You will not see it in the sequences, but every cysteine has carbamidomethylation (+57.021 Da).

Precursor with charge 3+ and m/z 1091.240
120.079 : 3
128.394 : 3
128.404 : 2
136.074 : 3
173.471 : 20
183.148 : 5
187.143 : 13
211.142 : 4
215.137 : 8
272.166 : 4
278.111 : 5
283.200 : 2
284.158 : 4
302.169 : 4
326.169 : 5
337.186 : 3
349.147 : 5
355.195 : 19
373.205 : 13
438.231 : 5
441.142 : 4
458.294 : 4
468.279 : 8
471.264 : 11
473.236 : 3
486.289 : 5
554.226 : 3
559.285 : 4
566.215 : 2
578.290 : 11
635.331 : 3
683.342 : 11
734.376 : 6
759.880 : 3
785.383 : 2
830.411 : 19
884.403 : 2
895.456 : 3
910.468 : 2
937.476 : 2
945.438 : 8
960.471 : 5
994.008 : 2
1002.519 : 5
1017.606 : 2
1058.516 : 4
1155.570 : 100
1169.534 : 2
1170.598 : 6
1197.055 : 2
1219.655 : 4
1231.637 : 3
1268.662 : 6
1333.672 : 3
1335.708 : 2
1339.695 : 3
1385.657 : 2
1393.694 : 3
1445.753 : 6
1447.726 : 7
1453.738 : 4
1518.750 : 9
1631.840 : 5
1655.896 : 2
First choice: TISALPALIHSDPEPIYNAIPLDFPDAQPR
Reliability: almost certain
Modifications: none
Formula: C150H231N37O45
Theoretical neutral mass: 3270.6925 Da
Share of listed intensity explained: 74%
Bond coverage: 18 of 29
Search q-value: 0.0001
Observed mass: 3270.698 Da
Stretches of unproven order: T1-I2, P6-H10, S11-D12, P13-E14, P15-I16, P25-D26, A27-Q28, P29-R30
Peak assignments:
120.079 : 3 [F immonium]
128.394 : 3 [unassigned]
128.404 : 2 [unassigned]
136.074 : 3 [Y immonium]
173.471 : 20 [unassigned]
183.148 : 5 [LP-CO internal]
187.143 : 13 [a(2)]
211.142 : 4 [LP internal]
215.137 : 8 [b(2)]
272.166 : 4 [y(2)]
278.111 : 5 [YN internal]
283.200 : 2 [unassigned]
284.158 : 4 [b(3)-H2O]
302.169 : 4 [b(3)]
326.169 : 5 [PLD internal]
337.186 : 3 [unassigned]
349.147 : 5 [YNA internal]
355.195 : 19 [b(4)-H2O]
373.205 : 13 [b(4)]
438.231 : 5 [unassigned]
441.142 : 4 [unassigned]
458.294 : 4 [a(5)]
468.279 : 8 [b(5)-H2O]
471.264 : 11 [y(4)]
473.236 : 3 [PLDF internal]
486.289 : 5 [b(5)]
554.226 : 3 [unassigned]
559.285 : 4 [PIYNA internal]
566.215 : 2 [unassigned]
578.290 : 11 [y(10)++]
635.331 : 3 [unassigned]
683.342 : 11 [y(6)]
734.376 : 6 [unassigned]
759.880 : 3 [unassigned]
785.383 : 2 [unassigned]
830.411 : 19 [y(7)]
884.403 : 2 [unassigned]
895.456 : 3 [unassigned]
910.468 : 2 [unassigned]
937.476 : 2 [unassigned]
945.438 : 8 [y(8)]
960.471 : 5 [unassigned]
994.008 : 2 [b(19)-NH3++]
1002.519 : 5 [b(19)++]
1017.606 : 2 [b(10)]
1058.516 : 4 [y(9)]
1155.570 : 100 [y(10)]
1169.534 : 2 [unassigned]
1170.598 : 6 [unassigned]
1197.055 : 2 [unassigned]
1219.655 : 4 [b(12)]
1231.637 : 3 [unassigned]
1268.662 : 6 [y(11)]
1333.672 : 3 [unassigned]
1335.708 : 2 [unassigned]
1339.695 : 3 [y(12)]
1385.657 : 2 [unassigned]
1393.694 : 3 [y(25)++]
1445.753 : 6 [b(14)]
1447.726 : 7 [unassigned]
1453.738 : 4 [y(13)]
1518.750 : 9 [unassigned]
1631.840 : 5 [unassigned]
1655.896 : 2 [b(16)]

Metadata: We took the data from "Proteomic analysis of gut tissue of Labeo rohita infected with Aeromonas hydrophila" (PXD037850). The sample under study is from Labeo rohita. Conditions of this sample: material: intestine tissue; treatment: vehicle (PBS injection); time: 48 hours post infection. The enzyme used for digestion was trypsin. Instrument used: Orbitrap Fusion. Fragmentation used: HCD.